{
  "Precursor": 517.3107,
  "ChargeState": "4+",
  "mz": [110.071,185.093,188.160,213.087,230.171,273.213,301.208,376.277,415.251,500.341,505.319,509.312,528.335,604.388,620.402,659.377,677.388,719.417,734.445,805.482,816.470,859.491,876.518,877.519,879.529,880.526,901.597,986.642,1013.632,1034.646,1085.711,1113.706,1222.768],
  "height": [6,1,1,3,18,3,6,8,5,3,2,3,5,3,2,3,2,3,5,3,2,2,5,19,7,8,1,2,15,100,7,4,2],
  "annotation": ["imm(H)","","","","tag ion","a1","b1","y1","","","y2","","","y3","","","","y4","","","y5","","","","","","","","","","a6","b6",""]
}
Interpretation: (+229.16)-ALEK(+229.16)NVHPDVEK(+229.16) [90%]
Molecular formula: C84[13C]12H159N20[15N]3O26
Bonds covered: 7 of 11
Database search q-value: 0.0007
Source protein: Utrophin (UTRN, P46939)
Location: 973-984
Species: Homo sapiens
Order not fixed by the main ion series: L2-V6

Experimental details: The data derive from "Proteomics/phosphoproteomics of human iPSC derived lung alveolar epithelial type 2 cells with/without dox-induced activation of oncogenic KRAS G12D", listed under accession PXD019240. The sample was prepared from Homo sapiens. Proteins were digested with trypsin. Recorded on Q Exactive HF-X. The software merged each recognised isotope cluster into one peak at charge 1.